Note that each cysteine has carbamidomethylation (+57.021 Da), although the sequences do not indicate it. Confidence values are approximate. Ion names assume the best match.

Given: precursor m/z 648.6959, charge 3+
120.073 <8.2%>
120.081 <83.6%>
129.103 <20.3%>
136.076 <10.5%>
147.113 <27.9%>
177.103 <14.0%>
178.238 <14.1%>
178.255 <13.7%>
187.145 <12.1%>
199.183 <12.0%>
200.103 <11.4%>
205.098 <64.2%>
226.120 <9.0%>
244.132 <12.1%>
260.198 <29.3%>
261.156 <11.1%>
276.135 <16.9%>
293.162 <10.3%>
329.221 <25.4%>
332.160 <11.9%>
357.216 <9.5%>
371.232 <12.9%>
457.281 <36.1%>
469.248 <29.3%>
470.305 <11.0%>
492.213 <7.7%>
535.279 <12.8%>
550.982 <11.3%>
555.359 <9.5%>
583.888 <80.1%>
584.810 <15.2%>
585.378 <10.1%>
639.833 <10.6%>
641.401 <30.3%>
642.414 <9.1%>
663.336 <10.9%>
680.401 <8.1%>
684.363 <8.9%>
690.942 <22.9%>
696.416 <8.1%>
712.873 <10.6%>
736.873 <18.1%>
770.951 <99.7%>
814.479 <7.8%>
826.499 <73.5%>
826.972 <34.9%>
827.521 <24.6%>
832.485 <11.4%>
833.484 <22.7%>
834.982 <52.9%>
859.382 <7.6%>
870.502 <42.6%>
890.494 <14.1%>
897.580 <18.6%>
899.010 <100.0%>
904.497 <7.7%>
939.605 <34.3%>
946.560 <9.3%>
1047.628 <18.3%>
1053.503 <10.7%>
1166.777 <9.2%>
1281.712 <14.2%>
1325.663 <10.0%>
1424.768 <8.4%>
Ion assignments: 120.081 -> immonium F | 129.103 -> y1-H2O | 147.113 -> y1 | 177.103 -> a2 | 187.145 -> y3++ | 200.103 -> int(AQ) | 205.098 -> b2 | 260.198 -> y2 | 276.135 -> b3 | 583.888 -> y10++ | 641.401 -> y11++ | 690.942 -> y12++ | 736.873 -> b13++ | 770.951 -> y13++ | 834.982 -> y14++ | 870.502 -> y15++ | 890.494 -> b16-H2O++ | 897.580 -> y8 | 899.010 -> y16++ | 1166.777 -> y10
Best match: FGAQCVDLRPSIQVLLK
Conf.: firm
Mods: only the fixed ones
Theoretical neutral mass: 1943.0663 Da
Mass error: -0.2 ppm
Cleavages seen: 12 of 16
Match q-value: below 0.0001
Source protein: Probable coatomer subunit gamma (copg-1, Q22498)
Residues: 493-509
Species: Caenorhabditis elegans
Residues the ladder does not order: L8-R9, P10-Q13

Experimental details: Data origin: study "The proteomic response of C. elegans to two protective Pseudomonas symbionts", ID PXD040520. The sample derives from Caenorhabditis elegans. Conditions of this sample: material: whole body; genotype: wild type; treatment: Pseudomonas lurida MYb11; time: 12 h post L4 (young adult); medium: peptone-free medium plates. Proteins were proteolysed with trypsin. The instrument in this experiment was Orbitrap Fusion Lumos; ions were fragmented by HCD.